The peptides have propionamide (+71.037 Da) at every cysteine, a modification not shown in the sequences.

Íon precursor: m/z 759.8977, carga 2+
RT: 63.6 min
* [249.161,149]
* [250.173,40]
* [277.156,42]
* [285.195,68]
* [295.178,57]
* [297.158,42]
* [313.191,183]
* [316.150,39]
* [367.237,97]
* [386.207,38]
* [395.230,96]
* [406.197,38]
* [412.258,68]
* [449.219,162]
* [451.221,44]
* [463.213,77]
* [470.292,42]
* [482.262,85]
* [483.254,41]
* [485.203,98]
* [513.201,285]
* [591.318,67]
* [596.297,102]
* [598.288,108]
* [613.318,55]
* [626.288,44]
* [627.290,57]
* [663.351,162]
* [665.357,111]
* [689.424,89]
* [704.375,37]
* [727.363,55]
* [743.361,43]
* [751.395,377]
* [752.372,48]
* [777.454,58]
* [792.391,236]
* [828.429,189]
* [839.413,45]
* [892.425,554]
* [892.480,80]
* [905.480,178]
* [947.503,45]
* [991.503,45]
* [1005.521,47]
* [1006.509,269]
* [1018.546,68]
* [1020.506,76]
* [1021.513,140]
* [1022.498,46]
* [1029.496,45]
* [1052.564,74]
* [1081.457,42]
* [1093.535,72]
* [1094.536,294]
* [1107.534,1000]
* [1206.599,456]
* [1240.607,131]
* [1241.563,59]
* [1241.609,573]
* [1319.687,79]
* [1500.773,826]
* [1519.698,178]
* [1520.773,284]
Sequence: QALVSDLETICGAK
Confidence in the match: confident, 99%
Could also be: none found
PTMs: only the fixed ones
Calculated monoisotopic mass: 1517.7759 Da
Error: +3.2 ppm
Share of listed intensity explained: 38%
Bonds covered: 8 of 13
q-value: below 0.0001
Species: Homo sapiens
Precursor neutral mass: 1517.781 Da
Stretches of unproven order: Q1-A2, T9-I10, C11-K14
Peak annotations: {"y10": 1107.534, "y11": 1206.599, "parent-NH3++": 751.395, "y7": 792.391, "b3": 313.191, "y8": 905.480, "y4": 449.219, "y6": 663.351, "b6-H2O": 596.297, "b4-NH3": 395.230, "b5-NH3": 482.262, "y12": 1319.687, "y9": 1020.506, "b10-H2O": 1052.564, "a3": 285.195, "b4": 412.258, "b3-H2O": 295.178, "b8-NH3": 839.413, "internal SDL": 316.150}
Further peaks fit a co-eluting peptide: YIFSDDSSQLTIK [z=2] - b2 277.156, y6 689.424, y9 1006.509, y10 1093.535, y11 1240.607

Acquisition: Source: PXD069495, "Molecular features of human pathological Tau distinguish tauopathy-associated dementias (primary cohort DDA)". The specimen is from Homo sapiens. The sample: material: cerebral cortex; clinical group: chronic traumatic encephalopathy; extract: sarkosyl-insoluble fraction. The protease here was trypsin. The mass spectrometer used for acquisition was timsTOF Pro.